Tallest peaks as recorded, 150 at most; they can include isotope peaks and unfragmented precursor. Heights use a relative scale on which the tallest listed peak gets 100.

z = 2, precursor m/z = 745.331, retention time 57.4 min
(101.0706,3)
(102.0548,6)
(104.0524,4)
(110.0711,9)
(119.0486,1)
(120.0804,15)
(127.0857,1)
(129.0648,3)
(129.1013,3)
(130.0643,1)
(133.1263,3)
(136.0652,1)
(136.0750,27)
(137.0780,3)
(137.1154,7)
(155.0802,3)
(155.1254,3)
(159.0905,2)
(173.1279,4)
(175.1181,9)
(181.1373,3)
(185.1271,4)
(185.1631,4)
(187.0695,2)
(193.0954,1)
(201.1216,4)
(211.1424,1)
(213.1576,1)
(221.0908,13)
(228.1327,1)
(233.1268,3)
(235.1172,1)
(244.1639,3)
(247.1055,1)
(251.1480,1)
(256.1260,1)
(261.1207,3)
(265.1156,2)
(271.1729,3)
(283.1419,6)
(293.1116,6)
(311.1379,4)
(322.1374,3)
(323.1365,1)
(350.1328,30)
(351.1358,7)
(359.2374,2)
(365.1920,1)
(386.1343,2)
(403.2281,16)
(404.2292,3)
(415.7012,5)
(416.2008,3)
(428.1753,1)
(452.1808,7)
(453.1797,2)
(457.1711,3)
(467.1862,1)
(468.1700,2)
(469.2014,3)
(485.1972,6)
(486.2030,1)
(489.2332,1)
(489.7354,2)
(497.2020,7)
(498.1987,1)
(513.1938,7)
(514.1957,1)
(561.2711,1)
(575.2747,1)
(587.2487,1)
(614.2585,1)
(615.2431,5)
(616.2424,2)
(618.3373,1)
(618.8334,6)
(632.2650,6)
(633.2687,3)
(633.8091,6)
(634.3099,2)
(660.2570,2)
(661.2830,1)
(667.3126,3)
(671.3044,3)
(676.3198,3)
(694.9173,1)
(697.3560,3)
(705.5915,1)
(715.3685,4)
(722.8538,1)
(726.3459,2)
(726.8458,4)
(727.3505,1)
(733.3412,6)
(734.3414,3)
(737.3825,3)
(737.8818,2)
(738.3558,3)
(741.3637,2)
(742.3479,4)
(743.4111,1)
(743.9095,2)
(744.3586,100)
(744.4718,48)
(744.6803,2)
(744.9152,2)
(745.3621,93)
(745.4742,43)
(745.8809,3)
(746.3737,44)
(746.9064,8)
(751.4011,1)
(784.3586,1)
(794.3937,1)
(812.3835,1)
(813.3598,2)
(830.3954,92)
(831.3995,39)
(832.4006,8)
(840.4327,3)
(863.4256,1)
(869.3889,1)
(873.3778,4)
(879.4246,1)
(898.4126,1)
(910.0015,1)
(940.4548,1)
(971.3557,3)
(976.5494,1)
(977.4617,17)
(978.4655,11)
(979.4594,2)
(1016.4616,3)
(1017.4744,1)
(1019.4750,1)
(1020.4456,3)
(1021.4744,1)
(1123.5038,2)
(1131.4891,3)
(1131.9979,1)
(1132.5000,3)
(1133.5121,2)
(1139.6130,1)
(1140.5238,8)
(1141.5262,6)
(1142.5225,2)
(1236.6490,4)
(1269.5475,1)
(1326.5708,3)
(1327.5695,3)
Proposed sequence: YGEYFPGTGDLRD (99%)
Mods: none
Chemical formula: C67H92N16O23
Theoretical neutral mass: 1488.6521 Da
Backbone bonds with an ion: 8 of 12
Observed mass: 1488.647 Da
Assignments:
mz,ion
403.2281,y3 +LRD
575.2747,y5 +GD
676.3198,y6 +T
733.3412,y7 +G
830.3954,y8 +P
415.7012,y8++
977.4617,y9 +F
489.2332,y9++
1140.5238,y10 +Y
221.0908,b2 +YG
350.1328,b3 +E
513.1938,b4 +Y
660.2570,b5 +F
812.3835,y8-H2O
813.3598,y8-NH3
1123.5038,y10-NH3
193.0954,a2
322.1374,a3
485.1972,a4
632.2650,a5
127.0857,PG-CO internal
155.0802,PG internal
187.0695,GE internal
256.1260,PGT internal
265.1156,EY-CO internal
283.1419,YF-CO internal
293.1116,EY internal
311.1379,YF internal
428.1753,PGTGD internal
497.2020,GEYF internal
102.0548,immonium E
120.0804,immonium F
136.0750,immonium Y
137.0780,immonium Y isotope
351.1358,b3 isotope
404.2292,y3 isotope
416.2008,y8++ isotope
486.2030,a4 isotope
514.1957,b4 isotope
633.2687,a5 isotope
734.3414,y7 isotope
831.3995,y8 isotope
832.4006,y8 2nd isotope
978.4655,y9 isotope
1141.5262,y10 isotope
1142.5225,y10 2nd isotope

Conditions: The biological source of the sample is Homo sapiens. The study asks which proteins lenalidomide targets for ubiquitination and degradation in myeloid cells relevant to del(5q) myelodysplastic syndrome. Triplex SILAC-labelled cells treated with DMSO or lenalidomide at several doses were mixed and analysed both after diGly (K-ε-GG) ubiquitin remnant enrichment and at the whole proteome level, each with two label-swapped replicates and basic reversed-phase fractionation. Sample conditions: extract: whole proteome; method: triplex SILAC (light/medium/heavy), basic reversed-phase fractionation, Q Exactive; silac mix: light lenalidomide 1 uM, medium lenalidomide 10 uM, heavy DMSO; fraction: 22. The fragmentation method was HCD.